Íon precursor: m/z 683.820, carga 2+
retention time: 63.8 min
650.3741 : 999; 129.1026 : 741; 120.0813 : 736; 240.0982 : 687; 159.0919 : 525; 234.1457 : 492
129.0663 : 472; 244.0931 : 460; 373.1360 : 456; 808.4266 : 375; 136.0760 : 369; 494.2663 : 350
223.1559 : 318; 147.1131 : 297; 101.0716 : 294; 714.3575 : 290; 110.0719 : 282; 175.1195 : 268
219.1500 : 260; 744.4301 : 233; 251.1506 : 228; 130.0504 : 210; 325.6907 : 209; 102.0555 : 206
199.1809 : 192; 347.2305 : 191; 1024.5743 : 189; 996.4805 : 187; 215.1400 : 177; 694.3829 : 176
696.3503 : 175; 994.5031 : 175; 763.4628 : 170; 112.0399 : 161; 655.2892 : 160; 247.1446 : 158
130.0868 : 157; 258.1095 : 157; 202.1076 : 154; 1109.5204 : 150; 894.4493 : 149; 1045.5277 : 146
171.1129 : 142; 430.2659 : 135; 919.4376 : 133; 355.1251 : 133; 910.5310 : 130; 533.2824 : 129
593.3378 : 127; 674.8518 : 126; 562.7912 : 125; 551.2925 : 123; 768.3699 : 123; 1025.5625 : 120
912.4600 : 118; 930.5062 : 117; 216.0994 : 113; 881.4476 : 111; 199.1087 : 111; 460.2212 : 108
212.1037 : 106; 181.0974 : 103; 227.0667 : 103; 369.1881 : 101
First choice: [Acetyl]-SQDWNTVM[Oxidation]ISK [0.99]
Modifications: acetylation on the N-terminus and oxidation on M8; Calculated monoisotopic mass: 1365.6235 Da; Protein's organism: Ectocarpus siliculosus; Neutral mass: 1365.625 Da; Order not shown by the fragments: none
Assignments:
101.0716: imm Q
102.0555: a1
129.1026: y1-H2O
130.0504: b1
130.0868: y1-NH3
147.1131: y1
159.0919: imm W
234.1457: y2
240.0982: b2-H2O
258.1095: b2
347.2305: y3
355.1251: b3-H2O
373.1360: b3
430.2659: y4-CH4SO
494.2663: y4
593.3378: y5
694.3829: y6
744.4301: y7-CH4SO
808.4266: y7
930.5062: y8-CH4SO
994.5031: y8
Apparently also in the isolation window: HIQATYPTLNFLPHQLR, charge 3, m/z 683.71; its peaks: y1 175.1195, b2 251.1506, b5 551.2925, y5 650.3741, b6 714.3575, y6 763.4628, y7 910.5310, b8 912.4600, y8 1024.5743

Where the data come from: The sample material stems from Ectocarpus siliculosus. Experimental condition: strain: Ec32; material: histones from isolated nuclei; extract: acid-extracted histones, SDS-PAGE gel band, protease digest. For digestion, trypsin was used. Setup: Q Exactive HF-X, HCD.